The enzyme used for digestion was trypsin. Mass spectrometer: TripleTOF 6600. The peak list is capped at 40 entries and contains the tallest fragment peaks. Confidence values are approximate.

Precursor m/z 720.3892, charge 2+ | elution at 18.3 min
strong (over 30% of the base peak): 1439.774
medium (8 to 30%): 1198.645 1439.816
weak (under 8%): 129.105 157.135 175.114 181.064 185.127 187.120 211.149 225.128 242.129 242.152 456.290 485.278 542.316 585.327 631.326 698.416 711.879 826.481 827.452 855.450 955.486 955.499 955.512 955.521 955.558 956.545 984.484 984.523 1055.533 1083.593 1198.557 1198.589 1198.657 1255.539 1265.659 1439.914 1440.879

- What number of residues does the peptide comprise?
  12 residues in total.

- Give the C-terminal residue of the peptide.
  Arginine, written R.

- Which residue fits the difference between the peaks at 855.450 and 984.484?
  Gap: 129.034 | Match: glutamate (E) | Residue mass: 129.043

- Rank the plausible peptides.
  LQDKEQLEAPIR (prob. 0.90)

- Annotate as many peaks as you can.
  - precursor, 1439.774
- y10, 1198.645
- b8, 984.484
- y5, 585.327
- y7, 826.481
- b2, 242.152
- y4, 456.290
- b7, 855.450
- a7, 827.452
- y9, 1083.593
- y9^2, 542.316
- y1, 175.114
- y6, 698.416
- precursor-NH3^2, 711.879
- b9, 1055.533
- b11, 1265.659
- b4, 485.278
- b2-NH3, 225.128
- y8, 955.521